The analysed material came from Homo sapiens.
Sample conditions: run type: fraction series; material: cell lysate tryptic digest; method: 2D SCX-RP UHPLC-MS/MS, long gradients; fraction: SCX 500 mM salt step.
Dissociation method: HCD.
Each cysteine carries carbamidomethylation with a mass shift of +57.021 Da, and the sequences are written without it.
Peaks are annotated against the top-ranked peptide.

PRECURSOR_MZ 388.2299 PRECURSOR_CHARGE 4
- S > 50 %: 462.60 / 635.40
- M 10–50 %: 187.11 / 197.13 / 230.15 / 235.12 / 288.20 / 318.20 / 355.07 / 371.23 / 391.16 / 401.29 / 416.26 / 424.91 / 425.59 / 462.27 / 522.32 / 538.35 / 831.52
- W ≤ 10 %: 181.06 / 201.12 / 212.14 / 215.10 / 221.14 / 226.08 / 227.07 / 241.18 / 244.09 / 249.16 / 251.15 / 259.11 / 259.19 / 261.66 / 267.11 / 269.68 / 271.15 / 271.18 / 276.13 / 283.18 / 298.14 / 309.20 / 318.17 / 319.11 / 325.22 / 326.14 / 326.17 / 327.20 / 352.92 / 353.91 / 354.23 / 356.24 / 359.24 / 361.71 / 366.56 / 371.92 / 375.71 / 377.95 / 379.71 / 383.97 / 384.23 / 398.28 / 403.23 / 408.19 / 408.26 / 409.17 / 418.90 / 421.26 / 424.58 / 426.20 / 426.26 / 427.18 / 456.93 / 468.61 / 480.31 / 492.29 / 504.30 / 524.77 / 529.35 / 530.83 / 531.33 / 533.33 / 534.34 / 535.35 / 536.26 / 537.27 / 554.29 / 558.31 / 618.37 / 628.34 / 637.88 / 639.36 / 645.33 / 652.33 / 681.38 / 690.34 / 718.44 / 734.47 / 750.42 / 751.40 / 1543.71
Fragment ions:
- int. DV-CO, 187.11
- int. PV, 197.13
- int. VT, 201.12
- int. TK-H2O, 212.14
- int. DV, 215.10
- int. TK, 230.15
- int. PH, 235.12
- int. QD, 244.09
- int. HL, 251.15
- b2-NH3, 259.11
- y4++, 269.68
- y2-NH3, 271.18
- b2, 276.13
- y2, 288.20
- y5++, 318.20
- int. KPV, 325.22
- int. TKP, 327.20
- y9+++, 354.23
- prec-NH3++++, 383.97
- b3, 391.16
- y3, 401.29
- y7++, 416.26
- y11+++, 425.59
- y8++, 480.31
- int. PHLR, 504.30
- y9-NH3++, 522.32
- y9++, 530.83
- y4, 538.35
- y5-NH3, 618.37
- y5, 635.40
- y11++, 637.88
- y6, 734.47
- y7, 831.52
Top hit: FQDVTKPVPHLRL
Confidence in the match: high, 99%
Other candidates: none
Modifications: none
Chemical formula: C72H116N20O18
Monoisotopic mass: 1548.8776 Da
Share of listed intensity explained: 57%
Protein's organism: Homo sapiens
Neutral mass: 1548.890 Da
Residues whose order the peaks leave open: F1-Q2, R12-L13